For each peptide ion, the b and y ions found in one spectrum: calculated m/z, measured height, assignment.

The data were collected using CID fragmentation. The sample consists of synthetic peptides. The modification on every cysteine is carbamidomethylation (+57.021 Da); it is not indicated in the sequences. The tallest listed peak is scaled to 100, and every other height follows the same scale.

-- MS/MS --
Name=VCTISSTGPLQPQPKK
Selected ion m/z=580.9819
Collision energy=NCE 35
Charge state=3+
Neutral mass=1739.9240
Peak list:
260.106/7 "b2"
361.154/2 "b3"
474.238/2 "b4"
496.798/1 "y9^2"
590.838/2 "y11^2"
597.372/4 "y5"
634.354/11 "y12^2"
690.896/16 "y13^2"
741.420/100 "y14^2"
821.435/17 "y15^2"

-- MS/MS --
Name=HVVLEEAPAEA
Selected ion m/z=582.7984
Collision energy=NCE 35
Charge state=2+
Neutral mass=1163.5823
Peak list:
219.098/4 "y2"
336.203/2 "b3"
354.190/2 "b6^2"
387.187/61 "y4"
389.708/2 "b7^2"
438.235/5 "b8^2"
449.287/4 "b4"
458.225/13 "y5"
473.753/14 "b9^2"
538.275/100 "b10^2"
707.372/14 "b6"
716.310/3 "y7"
778.409/97 "b7"
829.394/2 "y8"
875.462/1 "b8"
946.499/14 "b9"

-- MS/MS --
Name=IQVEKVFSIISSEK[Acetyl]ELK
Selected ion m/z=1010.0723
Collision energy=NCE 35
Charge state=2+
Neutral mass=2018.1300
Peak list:
341.218/5 "b3"
389.239/6 "y3"
466.266/2 "b8^2"
470.261/12 "b4"
488.271/4 "y8^2"
559.345/13 "y4"
579.350/1 "b10^2"
588.330/3 "y10^2"
598.356/9 "b5"
622.866/1 "b11^2"
661.864/3 "y11^2"
666.382/4 "b12^2"
688.388/13 "y5"
697.424/33 "b6"
711.398/2 "y12^2"
775.420/35 "y6"
815.956/17 "b14^2"
839.967/14 "y14^2"
844.493/32 "b7"
862.452/57 "y7"
880.477/14 "b15^2"
889.501/30 "y15^2"
931.525/16 "b8"
937.019/7 "b16^2"
953.530/21 "y16^2"
975.536/75 "y8"
1044.609/21 "b9"
1088.620/31 "y9"
1157.693/33 "b10"
1175.652/63 "y10"
1244.725/17 "b11"
1322.720/100 "y11"
1331.757/6 "b12"
1421.789/47 "y12"
1460.800/5 "b13"
1549.884/12 "y13"
1630.905/5 "b14"
1678.926/5 "y14"
1759.948/8 "b15"
1777.995/9 "y15"
1873.032/2 "b16"

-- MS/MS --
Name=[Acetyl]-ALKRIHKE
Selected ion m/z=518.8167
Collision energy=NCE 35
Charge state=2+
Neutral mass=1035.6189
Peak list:
276.155/7 "y2"
381.243/11 "b6^2"
405.751/3 "y6^2"
413.214/3 "y3"
445.290/100 "b7^2"
462.293/7 "y7^2"
511.335/4 "b4"
624.419/5 "b5"
682.399/5 "y5"
761.478/24 "b6"
810.494/2 "y6"

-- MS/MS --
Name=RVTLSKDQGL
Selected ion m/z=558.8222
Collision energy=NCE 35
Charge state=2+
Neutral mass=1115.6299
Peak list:
189.123/2 "y2"
256.177/12 "b2"
317.182/11 "y3"
324.172/1 "y6^2"
343.221/2 "b6^2"
357.224/23 "b3"
380.714/4 "y7^2"
400.735/53 "b7^2"
432.209/7 "y4"
464.764/28 "b8^2"
470.309/100 "b4"
480.772/5 "y9^2"
493.275/32 "b9^2"
647.336/19 "y6"
685.436/86 "b6"
760.420/6 "y7"
800.462/83 "b7"
861.468/6 "y8"
928.521/3 "b8"
960.536/6 "y9"